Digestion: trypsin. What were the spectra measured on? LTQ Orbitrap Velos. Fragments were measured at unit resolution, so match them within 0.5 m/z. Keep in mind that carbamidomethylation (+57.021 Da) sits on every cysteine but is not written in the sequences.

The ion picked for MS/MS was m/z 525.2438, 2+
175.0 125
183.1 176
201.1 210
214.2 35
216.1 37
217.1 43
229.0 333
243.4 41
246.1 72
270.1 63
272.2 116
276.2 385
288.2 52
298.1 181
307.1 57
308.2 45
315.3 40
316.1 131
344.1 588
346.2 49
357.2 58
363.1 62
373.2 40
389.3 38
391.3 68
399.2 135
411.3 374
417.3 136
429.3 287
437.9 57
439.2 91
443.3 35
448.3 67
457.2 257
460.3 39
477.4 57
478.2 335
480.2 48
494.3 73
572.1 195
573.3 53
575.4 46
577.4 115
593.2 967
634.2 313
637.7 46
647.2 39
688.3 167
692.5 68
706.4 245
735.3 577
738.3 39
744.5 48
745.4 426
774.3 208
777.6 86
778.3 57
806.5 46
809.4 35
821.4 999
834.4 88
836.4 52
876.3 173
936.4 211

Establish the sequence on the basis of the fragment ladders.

The neutral mass is 1048.473 Da for the 2+ precursor at m/z 525.2438.

Starting from water plus a proton (19.018), the y series reads from the C-terminus:
y1 175.0: +156.0 = R
y2 276.2: +101.2 = T
y3 391.3: +115.1 = D
y4 478.2: +86.9 = S
y5 593.2: +115.0 = D
y6 706.4: +113.2 = L/I
y7 821.4: +115.0 = D
y8 936.4: +115.0 = D
MH+ - last y ion: 113.1 = L/I

In the b series, reading runs from the N-terminus and begins at a proton (1.007):
b2 229.0: +228.0 = a gap that could be D + L/I, or E + V, or M + P, or N + N
b3 344.1: +115.1 = D
b4 457.2: +113.1 = L/I
b5 572.1: +114.9 = D
b7 774.3: +202.2 = a gap that could be A + M, or D + S, or T + T
Beyond the last b ion, up to the whole peptide (MH+, less water): 257.2 = a gap that could be A + W, or C(+57.02) + P, or E + K/Q, or R + T

Result: LDDLDSDTR, 1048.467 Da (calculated). The masses do not tell L from I, so that choice is not read from the ladders.

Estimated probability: 99%
Peak assignments:
175.0: y(1)
201.1: a(2)
229.0: b(2)
276.2: y(2)
316.1: a(3)
344.1: b(3)
373.2: y(3)-H2O
391.3: y(3)
411.3: y(7)++
439.2: b(4)-H2O
457.2: b(4)
478.2: y(4)
572.1: b(5)
593.2: y(5)
688.3: y(6)-H2O
706.4: y(6)
774.3: b(7)
821.4: y(7)
936.4: y(8)